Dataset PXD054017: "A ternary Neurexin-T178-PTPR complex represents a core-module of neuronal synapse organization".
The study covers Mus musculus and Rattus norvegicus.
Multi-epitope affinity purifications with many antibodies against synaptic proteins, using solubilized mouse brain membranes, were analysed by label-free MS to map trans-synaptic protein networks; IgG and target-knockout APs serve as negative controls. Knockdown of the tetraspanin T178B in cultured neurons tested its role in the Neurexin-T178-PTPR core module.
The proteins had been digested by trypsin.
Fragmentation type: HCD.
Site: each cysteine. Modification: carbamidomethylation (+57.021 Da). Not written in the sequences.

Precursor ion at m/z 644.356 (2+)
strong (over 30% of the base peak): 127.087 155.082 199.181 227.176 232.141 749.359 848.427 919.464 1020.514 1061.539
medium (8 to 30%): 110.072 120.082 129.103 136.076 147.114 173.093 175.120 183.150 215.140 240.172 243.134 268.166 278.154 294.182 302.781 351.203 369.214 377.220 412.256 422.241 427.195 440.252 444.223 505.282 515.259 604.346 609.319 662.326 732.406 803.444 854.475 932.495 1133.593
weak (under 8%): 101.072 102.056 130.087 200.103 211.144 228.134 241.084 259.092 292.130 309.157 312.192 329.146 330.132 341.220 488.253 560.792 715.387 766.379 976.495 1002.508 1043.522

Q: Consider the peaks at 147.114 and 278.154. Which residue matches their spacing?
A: Difference 131.040, in line with methionine (M) (residue mass 131.040).

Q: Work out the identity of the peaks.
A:
y1 +K: 147.114
y2 +M: 278.154
y4 +NI: 505.282
y5 +V: 604.346
y6 +Q: 732.406
y7 +A: 803.444
y8 +E: 932.495
y9 +E: 1061.539
b2 +LL: 227.176
y1-H2O: 129.103
y1-NH3: 130.087
y4-NH3: 488.253
y6-NH3: 715.387
y9-H2O: 1043.522
a2: 199.181
int EAQ: 329.146
int EEA: 330.132
imm(Q): 101.072
imm(E): 102.056

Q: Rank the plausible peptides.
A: LLEEAQVNIMK
Posterior probability: 99%
Probably co-isolated: GPITAVSFAPDGR (2+, m/z 644.34): b2 155.082, y1 175.120, y2 232.141, b3 268.166, b4 369.214, b5 440.252, y4 444.223, y5 515.259, y6 662.326, y7 749.359, y8 848.427, y9 919.464, y10 1020.514, y11 1133.593